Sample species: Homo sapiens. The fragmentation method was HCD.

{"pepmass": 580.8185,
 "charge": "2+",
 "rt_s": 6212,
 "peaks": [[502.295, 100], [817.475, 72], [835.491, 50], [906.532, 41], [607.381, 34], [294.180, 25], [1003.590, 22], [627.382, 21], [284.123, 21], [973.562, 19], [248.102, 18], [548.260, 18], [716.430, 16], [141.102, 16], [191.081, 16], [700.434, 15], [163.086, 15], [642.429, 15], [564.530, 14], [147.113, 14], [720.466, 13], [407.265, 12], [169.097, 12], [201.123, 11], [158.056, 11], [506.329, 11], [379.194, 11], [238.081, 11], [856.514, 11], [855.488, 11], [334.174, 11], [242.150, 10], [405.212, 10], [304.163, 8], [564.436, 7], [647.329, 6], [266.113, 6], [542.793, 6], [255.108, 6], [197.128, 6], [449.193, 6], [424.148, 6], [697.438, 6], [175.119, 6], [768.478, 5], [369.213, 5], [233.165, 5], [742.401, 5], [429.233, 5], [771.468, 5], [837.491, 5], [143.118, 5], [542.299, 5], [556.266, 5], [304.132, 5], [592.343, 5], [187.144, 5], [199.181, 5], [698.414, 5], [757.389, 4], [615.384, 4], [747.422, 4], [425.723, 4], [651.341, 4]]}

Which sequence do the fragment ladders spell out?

The precursor at m/z 580.8185, charge 2+, has a neutral mass of 1159.622 Da.

Starting from water plus a proton (19.018), the y series reads from the C-terminus:
y1 147.113: +128.095 = K
y2 294.180: +147.067 = F
y3 407.265: +113.085 = L/I
y4 506.329: +99.064 = V
y5 607.381: +101.052 = T
y6 720.466: +113.085 = L/I
y7 835.491: +115.025 = D
y8 906.532: +71.041 = A
y9 1003.590: +97.058 = P
How far from the last y ion to MH+? 157.04 = N with the terminal +43.01

b series, N-terminal end first, starting from the mass of a proton (1.007):
b1 158.056: +157.049 = N with the terminal +43.01
b2 255.108: +97.052 = P

Assigned peptide [Carbamyl]-NPADITVLFK, theoretical mass 1159.624 Da. Telling L from I takes more than these masses.

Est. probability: 0.99
Marked peaks:
internal PA-CO: 141.102
y1: 147.113
b1: 158.056
internal PA: 169.097
internal TV: 201.123
b2-NH3: 238.081
b2: 255.108
internal PAD: 284.123
y2: 294.180
y3: 407.265
b4-NH3: 424.148
internal DITV: 429.233
y9++: 502.295
y4: 506.329
y5: 607.381
y6: 720.466
y7-H2O: 817.475
y7: 835.491
y8: 906.532
y9: 1003.590